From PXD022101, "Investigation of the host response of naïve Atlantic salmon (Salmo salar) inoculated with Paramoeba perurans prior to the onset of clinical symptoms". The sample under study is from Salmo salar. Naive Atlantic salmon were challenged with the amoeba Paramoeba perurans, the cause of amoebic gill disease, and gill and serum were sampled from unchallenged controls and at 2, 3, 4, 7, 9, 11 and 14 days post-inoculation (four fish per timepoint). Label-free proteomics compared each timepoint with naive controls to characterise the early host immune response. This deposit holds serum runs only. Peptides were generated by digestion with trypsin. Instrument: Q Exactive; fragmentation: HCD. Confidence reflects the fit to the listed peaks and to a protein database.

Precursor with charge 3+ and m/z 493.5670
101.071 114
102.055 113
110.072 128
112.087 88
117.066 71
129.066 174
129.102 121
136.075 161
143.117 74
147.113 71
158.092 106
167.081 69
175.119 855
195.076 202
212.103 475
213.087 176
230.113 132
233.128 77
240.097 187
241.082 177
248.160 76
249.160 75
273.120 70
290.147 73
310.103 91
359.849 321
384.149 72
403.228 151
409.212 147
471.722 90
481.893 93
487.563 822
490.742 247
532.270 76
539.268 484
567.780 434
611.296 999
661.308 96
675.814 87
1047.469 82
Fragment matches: 101.071 -> a1; 102.055 -> Imm-E; 112.087 -> Imm-R-NH3; 136.075 -> Imm-Y; 158.092 -> y1-NH3; 175.119 -> y1; 230.113 -> a2; 240.097 -> b2-H2O; 241.082 -> b2-NH3; 273.120 -> y2-NH3; 290.147 -> y2; 384.149 -> b4-H2O; 403.228 -> y3; 409.212 -> y6(2+); 487.563 -> p-H2O(3+); 490.742 -> y7(2+); 532.270 -> y4; 539.268 -> y8(2+); 567.780 -> y9(2+); 611.296 -> y10(2+); 661.308 -> y5; 675.814 -> y11(2+)
Peptide call: QESGPYREEIDR
Match confidence: very high
Monoisotopic mass: 1477.6797 Da | Precursor mass error: -0.4 ppm | Intensity explained: 70% | Backbone bonds with an ion: 11 of 11 | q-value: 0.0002 | From protein: Vitronectin b isoform X1 (vtnb, A0ABM3EP01) | Protein positions: 449-460 | Species: Salmo salar | Neutral mass: 1477.679 Da | Residues whose order the peaks leave open: none